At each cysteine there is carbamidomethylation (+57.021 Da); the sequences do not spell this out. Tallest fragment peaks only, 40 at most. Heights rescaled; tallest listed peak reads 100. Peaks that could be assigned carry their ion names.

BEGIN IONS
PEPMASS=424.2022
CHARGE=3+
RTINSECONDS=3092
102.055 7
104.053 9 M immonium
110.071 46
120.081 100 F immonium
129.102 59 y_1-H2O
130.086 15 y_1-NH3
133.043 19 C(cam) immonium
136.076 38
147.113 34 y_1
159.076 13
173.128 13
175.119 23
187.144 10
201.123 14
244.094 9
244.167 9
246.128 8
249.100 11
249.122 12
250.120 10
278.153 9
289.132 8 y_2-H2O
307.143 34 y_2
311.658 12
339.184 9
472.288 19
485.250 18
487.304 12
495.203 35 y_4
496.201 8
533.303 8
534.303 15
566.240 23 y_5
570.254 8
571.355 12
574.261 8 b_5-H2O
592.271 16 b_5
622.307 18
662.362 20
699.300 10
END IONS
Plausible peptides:
#1 FDKSNIAGMCK (prob. 0.99)
Modified residues: only the fixed ones
Chemical formula: C53H87N15O17S2
Intensity explained: 48%
Bonds covered: 5 of 10
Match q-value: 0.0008
Protein: N-acetyl-D-glucosamine kinase (DPMN_166850, A0A9D4F3B6)
Position in protein: 214-224
Neutral mass: 1269.585 Da
Order taken from the database: F1-N5, G8-M9

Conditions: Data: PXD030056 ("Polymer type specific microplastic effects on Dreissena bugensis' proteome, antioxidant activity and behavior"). This one is from Dreissena rostriformis bugensis. Experimental condition: material: digestive gland. Proteolysis: trypsin. Analysis was carried out on Q Exactive HF-X.